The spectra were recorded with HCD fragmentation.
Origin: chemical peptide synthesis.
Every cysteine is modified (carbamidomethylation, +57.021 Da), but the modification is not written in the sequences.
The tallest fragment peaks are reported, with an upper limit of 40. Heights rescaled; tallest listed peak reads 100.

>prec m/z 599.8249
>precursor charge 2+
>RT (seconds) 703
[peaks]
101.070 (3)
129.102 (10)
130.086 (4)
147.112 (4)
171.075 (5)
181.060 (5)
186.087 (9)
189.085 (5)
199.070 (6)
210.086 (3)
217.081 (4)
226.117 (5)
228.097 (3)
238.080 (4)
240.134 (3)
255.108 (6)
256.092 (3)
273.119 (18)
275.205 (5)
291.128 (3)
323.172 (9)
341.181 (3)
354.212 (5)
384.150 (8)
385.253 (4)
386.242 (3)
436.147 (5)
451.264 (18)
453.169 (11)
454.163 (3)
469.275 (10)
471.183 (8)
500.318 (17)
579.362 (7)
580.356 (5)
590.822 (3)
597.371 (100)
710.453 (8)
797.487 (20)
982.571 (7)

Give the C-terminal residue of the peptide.
K, lysine.

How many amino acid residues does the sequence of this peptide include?
Length: 11 residues.

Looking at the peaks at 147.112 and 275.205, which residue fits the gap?
The peaks are 128.093 apart, matching lysine (K) with residue mass 128.095.

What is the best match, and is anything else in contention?
  ESGQSLPPQKK - 0.99

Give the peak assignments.
mz,ion
147.11,y1
275.21,y2
500.32,y4
597.37,y5
710.45,y6
797.49,y7
982.57,y9
217.08,b2
129.10,y1-H2O
130.09,y1-NH3
385.25,y3-H2O
386.24,y3-NH3
199.07,b2-H2O
256.09,b3-H2O
384.15,b4-H2O
471.18,b5-H2O
189.09,a2
590.82,p-H2O^2
186.09,internal GQ
226.12,internal PQ
255.11,internal SGQ-H2O
273.12,internal SGQ
323.17,internal PPQ
354.21,internal PQK
451.26,internal PPQK
101.07,imm Q

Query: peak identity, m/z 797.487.
The ion y7 gives the peak at m/z 797.487; it corresponds to the last 7 residues (SLPPQKK), charge 1+.